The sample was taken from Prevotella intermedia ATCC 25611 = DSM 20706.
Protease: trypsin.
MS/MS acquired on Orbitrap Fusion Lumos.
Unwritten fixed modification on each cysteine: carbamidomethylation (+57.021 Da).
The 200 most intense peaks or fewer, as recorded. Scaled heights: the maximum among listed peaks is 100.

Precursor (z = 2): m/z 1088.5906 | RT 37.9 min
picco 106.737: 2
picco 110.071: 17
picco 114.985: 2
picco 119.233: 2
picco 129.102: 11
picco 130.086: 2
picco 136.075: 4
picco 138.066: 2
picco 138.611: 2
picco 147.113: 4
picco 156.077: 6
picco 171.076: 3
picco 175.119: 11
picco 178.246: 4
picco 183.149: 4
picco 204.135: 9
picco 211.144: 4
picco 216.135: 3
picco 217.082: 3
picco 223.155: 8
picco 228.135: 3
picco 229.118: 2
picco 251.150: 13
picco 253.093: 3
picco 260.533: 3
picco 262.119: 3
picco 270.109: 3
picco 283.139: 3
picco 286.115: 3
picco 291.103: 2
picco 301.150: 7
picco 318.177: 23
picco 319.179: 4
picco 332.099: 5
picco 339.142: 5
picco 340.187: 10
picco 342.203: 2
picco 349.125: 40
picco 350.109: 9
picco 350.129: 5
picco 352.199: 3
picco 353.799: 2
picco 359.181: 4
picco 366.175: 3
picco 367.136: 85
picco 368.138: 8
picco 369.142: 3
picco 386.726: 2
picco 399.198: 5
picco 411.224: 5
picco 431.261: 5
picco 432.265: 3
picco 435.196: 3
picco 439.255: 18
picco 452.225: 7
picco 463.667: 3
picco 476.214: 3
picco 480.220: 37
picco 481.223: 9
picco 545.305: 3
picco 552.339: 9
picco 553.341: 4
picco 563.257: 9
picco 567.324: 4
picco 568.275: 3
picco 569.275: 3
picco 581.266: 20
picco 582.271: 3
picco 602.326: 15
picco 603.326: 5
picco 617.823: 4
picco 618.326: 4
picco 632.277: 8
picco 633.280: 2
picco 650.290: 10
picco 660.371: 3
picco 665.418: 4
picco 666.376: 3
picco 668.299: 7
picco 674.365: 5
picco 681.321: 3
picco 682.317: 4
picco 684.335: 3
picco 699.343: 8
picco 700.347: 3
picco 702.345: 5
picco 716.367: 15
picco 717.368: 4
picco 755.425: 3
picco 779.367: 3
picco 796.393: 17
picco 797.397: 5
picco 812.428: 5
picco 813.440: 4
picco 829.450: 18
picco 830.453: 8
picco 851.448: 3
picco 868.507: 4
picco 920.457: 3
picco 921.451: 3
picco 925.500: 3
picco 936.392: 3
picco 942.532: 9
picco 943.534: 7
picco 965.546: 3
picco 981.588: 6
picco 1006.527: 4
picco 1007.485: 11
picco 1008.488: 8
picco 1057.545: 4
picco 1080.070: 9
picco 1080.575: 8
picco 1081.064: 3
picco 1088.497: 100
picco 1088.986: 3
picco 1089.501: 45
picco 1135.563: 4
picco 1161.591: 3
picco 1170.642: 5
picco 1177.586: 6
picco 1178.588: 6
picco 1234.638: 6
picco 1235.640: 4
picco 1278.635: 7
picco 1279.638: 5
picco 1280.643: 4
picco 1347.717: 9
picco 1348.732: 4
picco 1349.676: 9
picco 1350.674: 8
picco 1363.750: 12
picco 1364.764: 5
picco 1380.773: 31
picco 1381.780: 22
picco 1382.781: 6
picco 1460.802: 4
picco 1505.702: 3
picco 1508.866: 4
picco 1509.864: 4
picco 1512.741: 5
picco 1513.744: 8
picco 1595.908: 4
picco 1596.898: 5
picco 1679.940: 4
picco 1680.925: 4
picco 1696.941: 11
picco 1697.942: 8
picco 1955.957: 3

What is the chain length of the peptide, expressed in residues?
Number of residues: 20.

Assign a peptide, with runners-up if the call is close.
NDHITSKPLEVILNGNINGK
Estimated confidence: confident
Not ruled out: -

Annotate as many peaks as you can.
imm H 110.071 | y(1)-H2O 129.102 | y(1)-NH3 130.086 | y(1) 147.113 | internal PL-CO 183.149 | y(2) 204.135 | internal PL 211.144 | internal SK 216.135 | internal HI-CO 223.155 | internal LN 228.135 | internal EV 229.118 | internal HI 251.150 | internal DH 253.093 | internal NGN 286.115 | y(3)-NH3 301.150 | y(3) 318.177 | y(3) iso1 319.179 | a(3) 339.142 | internal PLE 340.187 | internal LEV 342.203 | b(3)-H2O 349.125 | b(3)-NH3 350.109 | b(3)-H2O iso1 350.129 | internal HIT 352.199 | internal DHI 366.175 | b(3) 367.136 | b(3) iso1 368.138 | b(3) iso2 369.142 | internal LNGN 399.198 | y(4) 431.261 | y(4) iso1 432.265 | internal PLEV 439.255 | a(4) 452.225 | b(4) 480.220 | b(4) iso1 481.223 | y(5) 545.305 | internal PLEVI 552.339 | internal PLEVI iso1 553.341 | b(5)-H2O 563.257 | b(5) 581.266 | b(5) iso1 582.271 | y(6) 602.326 | y(6) iso1 603.326 | b(11) 2+ 617.823 | b(11) 2+ iso1 618.326 | b(6)-H2O 650.290 | internal PLEVIL 665.418 | b(6) 668.299 | b(12) 2+ 674.365 | y(7)-NH3 699.343 | y(7)-NH3 iso1 700.347 | y(7) 716.367 | y(7) iso1 717.368 | b(7)-NH3 779.367 | b(7) 796.393 | b(7) iso1 797.397 | y(8)-NH3 812.428 | y(8) 829.450 | y(8) iso1 830.453 | y(9)-NH3 925.500 | y(9) 942.532 | y(9) iso1 943.534 | y(18)-NH3 2+ 965.546 | b(9) 1006.527 | parent-NH3 2+ 1080.070 | parent-NH3 2+ iso1 1080.575 | b(10) 1135.563 | y(11) 1170.642 | b(11) 1234.638 | b(11) iso1 1235.640 | b(12) 1347.717 | b(12) iso1 1348.732 | y(13)-NH3 1363.750 | y(13)-NH3 iso1 1364.764 | y(13) 1380.773 | y(13) iso1 1381.780 | y(13) iso2 1382.781 | b(13) 1460.802 | y(14) 1508.866 | y(14) iso1 1509.864 | y(15) 1595.908 | y(15) iso1 1596.898 | y(16)-NH3 1679.940 | y(16) 1696.941 | y(16) iso1 1697.942

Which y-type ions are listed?
y1, y2, y3, y4, y5, y6, y7, y8, y9, y11, y13, y14, y15 and y16.

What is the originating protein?
Glycosyltransferase family 1 protein (CTM62_01165, A0A2D3L4G8), residues 157 to 176; the same sequence is also encoded elsewhere (other genes: 1).